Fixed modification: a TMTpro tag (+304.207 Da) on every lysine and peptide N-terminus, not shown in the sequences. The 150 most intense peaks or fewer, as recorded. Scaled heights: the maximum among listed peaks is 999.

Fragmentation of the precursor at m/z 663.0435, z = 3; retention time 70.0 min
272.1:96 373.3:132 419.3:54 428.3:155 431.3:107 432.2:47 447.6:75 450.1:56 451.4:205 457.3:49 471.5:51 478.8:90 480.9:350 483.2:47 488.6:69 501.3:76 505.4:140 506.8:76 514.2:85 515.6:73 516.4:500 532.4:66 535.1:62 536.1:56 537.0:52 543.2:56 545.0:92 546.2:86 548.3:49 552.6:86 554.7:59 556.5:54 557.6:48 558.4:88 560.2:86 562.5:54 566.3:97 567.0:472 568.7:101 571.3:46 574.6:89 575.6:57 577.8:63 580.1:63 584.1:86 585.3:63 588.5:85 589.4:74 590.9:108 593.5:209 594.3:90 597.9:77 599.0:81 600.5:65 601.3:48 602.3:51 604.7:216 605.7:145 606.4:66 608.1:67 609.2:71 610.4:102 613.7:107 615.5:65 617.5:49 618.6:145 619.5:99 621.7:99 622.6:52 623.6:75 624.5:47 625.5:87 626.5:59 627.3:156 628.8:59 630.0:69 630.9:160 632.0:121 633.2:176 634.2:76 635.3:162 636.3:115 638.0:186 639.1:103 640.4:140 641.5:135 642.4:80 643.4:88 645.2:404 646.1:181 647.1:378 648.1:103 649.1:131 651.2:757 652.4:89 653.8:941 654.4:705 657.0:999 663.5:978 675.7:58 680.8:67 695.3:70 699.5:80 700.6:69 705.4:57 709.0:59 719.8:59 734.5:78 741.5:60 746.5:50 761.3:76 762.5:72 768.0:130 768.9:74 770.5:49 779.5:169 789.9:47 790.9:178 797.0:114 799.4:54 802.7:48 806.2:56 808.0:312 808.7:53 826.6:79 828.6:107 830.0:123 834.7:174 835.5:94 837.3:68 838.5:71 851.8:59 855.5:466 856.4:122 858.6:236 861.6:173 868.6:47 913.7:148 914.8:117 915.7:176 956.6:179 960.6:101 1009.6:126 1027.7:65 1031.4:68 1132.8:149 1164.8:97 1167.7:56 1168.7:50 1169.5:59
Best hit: QVTLDVATPTNLGTPR, 0.99
Molecular formula: C80[13C]7H148N22[15N]2O28
Theoretical neutral mass: 1986.1070 Da
Precursor error: +0.8 ppm
Explained intensity: 20%
Cleavages seen: 9 of 15
From protein: Terribly reduced optic lobes, isoform BD (trol, A0ACD4DAU3)
Protein positions: 2229-2244
Organism: Drosophila melanogaster
Measured neutral mass: 1986.109 Da
Order taken from the database: Q1-V2, T3-L4, P9-L12, P15-R16
Explained peaks: y2 272.1, y3 373.3, y8 855.5, y8^2+ 428.3, y9 956.6, y9^2+ 478.8, y10 1027.7, y12^2+ 621.7, b2 532.4, b4 746.5, b5 861.6, b6 960.6, b6^2+ 480.9, b7^2+ 516.4, b8 1132.8, b8^2+ 567.0, b12^2+ 779.5, b13^2+ 808.0, b14^2+ 858.6, y10^2+ or b2-H2O 514.2, y8 M+1 856.4

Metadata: The sample originates from Drosophila melanogaster. The study maps proteins in proximity to the receptor tyrosine kinase Alk in the Drosophila larval brain by in vivo proximity labelling with BirA*, TurboID and miniTurbo fused to endogenous Alk via CRISPR/Cas9 knock-in. Biotinylated proteins were enriched on streptavidin and quantified by multiplexed TMTpro LC-MS/MS against control brains. Proteins were subjected to digestion with trypsin. Spectra were acquired by CID fragmentation; the instrument was Orbitrap Fusion Lumos. Low-resolution MS/MS; allow 0.5 m/z on fragment masses.